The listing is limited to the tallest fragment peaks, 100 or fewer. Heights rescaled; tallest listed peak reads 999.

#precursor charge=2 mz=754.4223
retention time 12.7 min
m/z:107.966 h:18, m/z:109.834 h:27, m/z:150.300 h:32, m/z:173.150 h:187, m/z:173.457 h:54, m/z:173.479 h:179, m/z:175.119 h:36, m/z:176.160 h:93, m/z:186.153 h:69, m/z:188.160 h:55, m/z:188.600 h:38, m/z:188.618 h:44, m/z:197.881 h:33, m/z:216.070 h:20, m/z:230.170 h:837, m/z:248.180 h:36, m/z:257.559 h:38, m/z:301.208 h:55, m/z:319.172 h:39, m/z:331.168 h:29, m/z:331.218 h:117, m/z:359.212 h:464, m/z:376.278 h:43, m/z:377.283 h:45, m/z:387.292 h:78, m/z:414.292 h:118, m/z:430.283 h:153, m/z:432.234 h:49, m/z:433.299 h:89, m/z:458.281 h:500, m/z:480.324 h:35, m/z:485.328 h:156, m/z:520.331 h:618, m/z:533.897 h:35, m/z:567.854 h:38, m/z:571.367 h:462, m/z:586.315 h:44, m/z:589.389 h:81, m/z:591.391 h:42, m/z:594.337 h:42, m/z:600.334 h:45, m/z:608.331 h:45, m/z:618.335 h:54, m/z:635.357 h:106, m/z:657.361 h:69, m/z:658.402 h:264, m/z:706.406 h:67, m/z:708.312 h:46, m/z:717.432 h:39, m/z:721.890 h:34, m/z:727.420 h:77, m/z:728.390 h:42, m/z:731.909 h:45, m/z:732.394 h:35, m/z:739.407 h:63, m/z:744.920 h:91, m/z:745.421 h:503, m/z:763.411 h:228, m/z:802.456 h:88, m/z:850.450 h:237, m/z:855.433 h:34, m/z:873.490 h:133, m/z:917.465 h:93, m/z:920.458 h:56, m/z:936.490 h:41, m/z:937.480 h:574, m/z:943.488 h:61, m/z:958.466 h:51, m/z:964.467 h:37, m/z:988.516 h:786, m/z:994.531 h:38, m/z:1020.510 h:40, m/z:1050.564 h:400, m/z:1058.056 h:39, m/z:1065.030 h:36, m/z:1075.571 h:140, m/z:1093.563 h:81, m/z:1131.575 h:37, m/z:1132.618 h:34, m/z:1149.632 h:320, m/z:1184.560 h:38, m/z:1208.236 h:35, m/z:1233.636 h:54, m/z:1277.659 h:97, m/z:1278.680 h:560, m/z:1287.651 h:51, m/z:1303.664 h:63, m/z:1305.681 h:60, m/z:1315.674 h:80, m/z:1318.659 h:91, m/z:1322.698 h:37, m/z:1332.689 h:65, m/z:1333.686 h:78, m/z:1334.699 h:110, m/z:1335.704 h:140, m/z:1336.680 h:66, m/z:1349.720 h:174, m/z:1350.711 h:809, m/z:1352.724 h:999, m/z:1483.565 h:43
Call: no peptide assigned
Precursor neutral mass: 1506.830 Da

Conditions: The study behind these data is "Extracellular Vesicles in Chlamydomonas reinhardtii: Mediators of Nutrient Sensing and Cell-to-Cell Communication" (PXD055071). Sample: Chlamydomonas reinhardtii. Sample details: material: extracellular vesicles from culture medium. Digestion was done with trypsin. The mass spectrometer used was Orbitrap Fusion, with HCD as the fragmentation method.